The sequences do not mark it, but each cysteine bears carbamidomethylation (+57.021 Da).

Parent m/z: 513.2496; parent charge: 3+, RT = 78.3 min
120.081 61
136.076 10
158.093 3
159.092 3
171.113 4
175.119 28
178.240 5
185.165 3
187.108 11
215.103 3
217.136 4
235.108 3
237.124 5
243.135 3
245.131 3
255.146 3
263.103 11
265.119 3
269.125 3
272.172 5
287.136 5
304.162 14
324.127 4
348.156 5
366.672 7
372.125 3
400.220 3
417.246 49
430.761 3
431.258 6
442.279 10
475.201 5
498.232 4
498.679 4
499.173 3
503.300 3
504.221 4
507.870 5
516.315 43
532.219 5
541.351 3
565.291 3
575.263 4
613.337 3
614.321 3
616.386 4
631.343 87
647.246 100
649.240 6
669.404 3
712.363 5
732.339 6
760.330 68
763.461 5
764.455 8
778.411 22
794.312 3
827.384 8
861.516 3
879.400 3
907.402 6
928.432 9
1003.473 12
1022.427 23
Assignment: MRDEDLFDVIER
Certainty: 0.99
Theoretical neutral mass: 1536.7242 Da
Error: +1.8 ppm
Bonds covered: 8 of 11
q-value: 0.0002
Observed mass: 1536.727 Da
Specificity: one end was not made by the enzyme
Residues whose order the peaks leave open: M1-E4
Peak labels: {"175.119": "y1+", "304.162": "y2+", "417.246": "y3+", "516.315": "y4+", "631.343": "y5+", "778.411": "y6+", "532.219": "b4+", "647.246": "b5+", "324.127": "b5++", "760.330": "b6+", "907.402": "b7+", "1022.427": "b8+", "158.093": "y1-NH3+", "287.136": "y2-NH3+", "400.220": "y3-NH3+", "613.337": "y5-H2O+", "614.321": "y5-NH3+", "504.221": "a4+", "732.339": "a6+", "879.400": "a7+", "187.108": "int DV-CO", "215.103": "int DV", "235.108": "int FD-CO", "243.135": "int IE", "263.103": "int FD", "120.081": "F immonium"}

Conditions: Species of origin: Moorella thermoacetica ATCC 39073. Conditions of this sample: strain: ATCC 39073. The digesting enzyme was trypsin. MS/MS on Orbitrap Fusion Lumos, fragmentation by HCD.